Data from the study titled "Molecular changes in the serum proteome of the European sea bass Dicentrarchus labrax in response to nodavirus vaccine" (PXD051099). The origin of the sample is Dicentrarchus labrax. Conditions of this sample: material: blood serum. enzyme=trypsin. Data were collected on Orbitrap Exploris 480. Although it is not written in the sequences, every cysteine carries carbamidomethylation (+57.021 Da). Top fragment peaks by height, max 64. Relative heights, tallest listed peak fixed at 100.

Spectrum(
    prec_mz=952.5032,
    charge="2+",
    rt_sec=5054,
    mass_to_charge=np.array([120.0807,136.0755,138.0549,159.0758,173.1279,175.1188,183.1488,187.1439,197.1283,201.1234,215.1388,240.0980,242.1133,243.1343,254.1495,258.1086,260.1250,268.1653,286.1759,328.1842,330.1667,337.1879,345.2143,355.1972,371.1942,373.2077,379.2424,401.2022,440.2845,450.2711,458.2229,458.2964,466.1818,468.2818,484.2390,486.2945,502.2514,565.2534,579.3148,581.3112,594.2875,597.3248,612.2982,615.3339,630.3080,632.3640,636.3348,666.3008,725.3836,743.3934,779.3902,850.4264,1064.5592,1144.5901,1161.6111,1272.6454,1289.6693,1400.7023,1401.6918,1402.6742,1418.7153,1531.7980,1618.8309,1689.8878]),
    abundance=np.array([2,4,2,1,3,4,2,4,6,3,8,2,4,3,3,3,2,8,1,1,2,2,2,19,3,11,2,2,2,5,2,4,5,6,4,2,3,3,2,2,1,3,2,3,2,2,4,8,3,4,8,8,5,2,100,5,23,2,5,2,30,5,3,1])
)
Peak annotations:
| m/z | ion |
|---|---|
| 175.1188 | y1 |
| 565.2534 | y4 |
| 666.3008 | y5 |
| 779.3902 | y6 |
| 850.4264 | y7 |
| 1064.5592 | y9 |
| 1161.6111 | y10 |
| 581.3112 | y10^2 |
| 1289.6693 | y11 |
| 1418.7153 | y12 |
| 1531.7980 | y13 |
| 1618.8309 | y14 |
| 215.1388 | b2 |
| 286.1759 | b3 |
| 373.2077 | b4 |
| 486.2945 | b5 |
| 615.3339 | b6 |
| 743.3934 | b7 |
| 1144.5901 | y10-NH3 |
| 1272.6454 | y11-NH3 |
| 636.3348 | y11-H2O^2 |
| 1400.7023 | y12-H2O |
| 1401.6918 | y12-NH3 |
| 197.1283 | b2-H2O |
| 268.1653 | b3-H2O |
| 355.1972 | b4-H2O |
| 468.2818 | b5-H2O |
| 597.3248 | b6-H2O |
| 725.3836 | b7-H2O |
| 187.1439 | a2 |
| 345.2143 | a4 |
| 458.2964 | a5 |
| 159.0758 | AS internal |
| 173.1279 | SI-CO internal |
| 201.1234 | SI internal |
| 240.0980 | EQ-H2O internal |
| 242.1133 | TAS-H2O internal |
| 243.1343 | IE internal |
| 258.1086 | EQ internal |
| 260.1250 | TAS internal |
| 330.1667 | SIE internal |
| 371.1942 | IEQ internal |
| 401.2022 | ASIE internal |
| 458.2229 | SIEQ internal |
First choice: LTASIEQPITALTVCMR
P(correct): 99%
Modifications: only the fixed ones | Theoretical neutral mass: 1902.9907 Da | Precursor mass error: +0.6 ppm | Matched intensity: 87% | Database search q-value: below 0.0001 | Organism: Dicentrarchus labrax | Measured neutral mass: 1902.992 Da